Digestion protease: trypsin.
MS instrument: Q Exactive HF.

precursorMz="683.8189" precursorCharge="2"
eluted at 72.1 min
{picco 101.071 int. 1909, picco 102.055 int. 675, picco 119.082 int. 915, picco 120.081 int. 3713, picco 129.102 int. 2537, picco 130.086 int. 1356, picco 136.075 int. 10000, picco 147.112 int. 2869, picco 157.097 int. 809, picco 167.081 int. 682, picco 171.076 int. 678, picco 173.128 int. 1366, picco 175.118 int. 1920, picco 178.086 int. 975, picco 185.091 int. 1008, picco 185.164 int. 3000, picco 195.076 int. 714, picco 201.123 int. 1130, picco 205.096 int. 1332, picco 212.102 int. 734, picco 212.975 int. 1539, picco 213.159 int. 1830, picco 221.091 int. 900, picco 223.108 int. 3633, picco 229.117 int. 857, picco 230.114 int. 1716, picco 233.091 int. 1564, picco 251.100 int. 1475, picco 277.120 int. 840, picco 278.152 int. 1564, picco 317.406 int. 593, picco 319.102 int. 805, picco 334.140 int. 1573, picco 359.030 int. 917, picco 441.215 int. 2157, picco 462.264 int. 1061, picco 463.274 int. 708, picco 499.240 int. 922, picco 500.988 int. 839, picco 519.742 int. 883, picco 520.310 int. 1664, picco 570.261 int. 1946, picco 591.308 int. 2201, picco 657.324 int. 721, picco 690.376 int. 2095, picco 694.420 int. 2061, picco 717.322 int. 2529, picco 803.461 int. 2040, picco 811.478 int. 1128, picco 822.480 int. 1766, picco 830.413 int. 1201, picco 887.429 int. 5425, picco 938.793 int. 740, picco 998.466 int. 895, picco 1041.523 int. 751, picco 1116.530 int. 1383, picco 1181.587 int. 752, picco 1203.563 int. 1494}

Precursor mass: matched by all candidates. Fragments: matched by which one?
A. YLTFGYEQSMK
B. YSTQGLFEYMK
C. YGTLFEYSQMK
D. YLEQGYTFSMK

B, sequence YSTQGLFEYMK. The b and y ion matches total 3 for A, 10 for B, 4 for C and 3 for D.

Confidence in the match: 99%
Ion assignments:
imm(Q): 101.071
imm(E): 102.055
imm(F): 120.081
y1-H2O: 129.102
y1-NH3: 130.086
imm(Y): 136.075
y1: 147.112
int. TQ-H2O: 212.102
a2: 223.108
int. TQ: 230.114
b2-H2O: 233.091
b2: 251.100
y2: 278.152
b3-H2O: 334.140
y3: 441.215
y8-H2O^2: 499.240
y4: 570.261
y5: 717.322
y6: 830.413
y7: 887.429
y8-NH3: 998.466
y9: 1116.530
y10: 1203.563